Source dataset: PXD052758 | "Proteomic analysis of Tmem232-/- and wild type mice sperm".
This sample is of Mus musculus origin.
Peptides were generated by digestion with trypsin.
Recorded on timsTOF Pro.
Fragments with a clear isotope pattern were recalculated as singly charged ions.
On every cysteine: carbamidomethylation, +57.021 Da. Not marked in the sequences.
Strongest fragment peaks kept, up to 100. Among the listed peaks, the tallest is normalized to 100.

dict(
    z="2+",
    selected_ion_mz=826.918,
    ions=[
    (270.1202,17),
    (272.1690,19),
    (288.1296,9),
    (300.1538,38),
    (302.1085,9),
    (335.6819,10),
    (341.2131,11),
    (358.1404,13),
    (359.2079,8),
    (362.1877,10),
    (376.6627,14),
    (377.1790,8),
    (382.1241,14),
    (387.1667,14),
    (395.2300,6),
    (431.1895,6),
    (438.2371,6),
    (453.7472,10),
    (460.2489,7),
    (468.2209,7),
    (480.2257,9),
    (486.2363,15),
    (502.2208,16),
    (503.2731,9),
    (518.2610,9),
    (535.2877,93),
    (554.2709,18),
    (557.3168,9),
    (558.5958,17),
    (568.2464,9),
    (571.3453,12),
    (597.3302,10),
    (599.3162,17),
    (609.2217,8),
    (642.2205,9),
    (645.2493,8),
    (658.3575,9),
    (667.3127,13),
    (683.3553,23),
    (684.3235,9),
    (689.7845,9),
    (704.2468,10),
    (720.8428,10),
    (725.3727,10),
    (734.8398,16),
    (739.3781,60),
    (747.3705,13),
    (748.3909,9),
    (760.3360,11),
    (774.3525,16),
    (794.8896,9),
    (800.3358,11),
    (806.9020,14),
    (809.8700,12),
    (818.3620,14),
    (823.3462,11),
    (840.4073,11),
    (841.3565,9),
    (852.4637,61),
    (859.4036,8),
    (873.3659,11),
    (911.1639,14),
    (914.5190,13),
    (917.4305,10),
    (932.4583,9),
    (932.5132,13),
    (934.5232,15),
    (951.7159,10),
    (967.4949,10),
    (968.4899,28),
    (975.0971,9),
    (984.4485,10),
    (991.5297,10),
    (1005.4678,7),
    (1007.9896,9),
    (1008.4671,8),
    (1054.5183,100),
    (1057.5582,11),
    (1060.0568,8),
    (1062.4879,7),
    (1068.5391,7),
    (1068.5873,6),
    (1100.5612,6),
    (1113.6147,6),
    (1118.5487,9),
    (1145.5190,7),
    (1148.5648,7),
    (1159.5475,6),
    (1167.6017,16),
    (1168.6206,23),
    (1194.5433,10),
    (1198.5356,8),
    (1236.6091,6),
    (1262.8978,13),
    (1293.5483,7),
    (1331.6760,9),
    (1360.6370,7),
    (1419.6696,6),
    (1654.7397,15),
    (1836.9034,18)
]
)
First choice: VAEWISDLGFPQYK, probability 0.99
PTMs: none; Formula: C79H113N17O22; Explained intensity: 33%; Cleavages seen: 8 of 13; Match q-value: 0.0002; Precursor neutral mass: 1651.821 Da; Residues whose order the peaks leave open: V1-E3, G9-F10, Q12-K14
Fragment annotation: 300.1538 b3, 387.1667 int(AEW), 438.2371 y3, 468.2209 b4-H2O, 486.2363 b4, 518.2610 y4-NH3, 535.2877 y4, 599.3162 b5, 739.3781 y6, 852.4637 y7, 967.4949 y8, 1054.5183 y9, 1100.5612 b10-H2O, 1118.5487 b10, 1167.6017 y10